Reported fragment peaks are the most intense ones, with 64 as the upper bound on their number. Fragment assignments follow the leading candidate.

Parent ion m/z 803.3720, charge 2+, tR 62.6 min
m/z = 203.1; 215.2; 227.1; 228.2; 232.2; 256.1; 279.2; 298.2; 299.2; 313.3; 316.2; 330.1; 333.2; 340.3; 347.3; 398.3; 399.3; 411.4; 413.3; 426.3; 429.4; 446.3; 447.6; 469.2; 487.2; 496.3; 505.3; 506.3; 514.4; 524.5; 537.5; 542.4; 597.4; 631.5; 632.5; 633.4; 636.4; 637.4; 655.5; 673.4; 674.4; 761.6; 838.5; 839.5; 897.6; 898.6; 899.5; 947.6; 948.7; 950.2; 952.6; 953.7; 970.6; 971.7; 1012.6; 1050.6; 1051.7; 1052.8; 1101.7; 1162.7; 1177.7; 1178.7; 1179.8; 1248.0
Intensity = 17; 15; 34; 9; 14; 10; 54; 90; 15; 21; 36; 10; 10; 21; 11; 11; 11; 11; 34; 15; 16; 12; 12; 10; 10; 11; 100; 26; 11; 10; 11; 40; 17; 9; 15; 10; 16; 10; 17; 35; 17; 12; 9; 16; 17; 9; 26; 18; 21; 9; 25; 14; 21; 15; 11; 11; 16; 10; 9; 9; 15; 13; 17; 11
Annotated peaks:
279.2,y2
505.3,y4
636.4,y5
1177.7,y10
203.1,b2
316.2,b3
429.4,b4
597.4,b6
970.6,b9
1101.7,b10
487.2,y4-H2O
298.2,b3-H2O
411.4,b4-H2O
952.6,b9-H2O
506.3,y4 isotope
953.7,b9-H2O isotope
971.7,b9 isotope
1178.7,y10 isotope
Matches:
1. TTILPAEDEMPEIM(ox) 0.99
Mods: oxidation on M14 | Calculated monoisotopic mass: 1604.7314 Da | Explained intensity: 42% | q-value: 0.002 | Taxon: Arabidopsis thaliana | Observed mass: 1604.729 Da | Residues the ladder does not order: P5-A6, E7-E9, P11-E12, I13-M14

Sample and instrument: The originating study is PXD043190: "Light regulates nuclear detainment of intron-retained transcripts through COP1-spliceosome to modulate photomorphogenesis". The sample was taken from Arabidopsis thaliana. Sample details: genotype: DCS4 overexpression (Flag tag); treatment: immunoprecipitation bait DCS4 (Flag tag). Digestion: trypsin. Instrument: Orbitrap Fusion, HCD. MS2 resolution: low (0.5 m/z tolerance).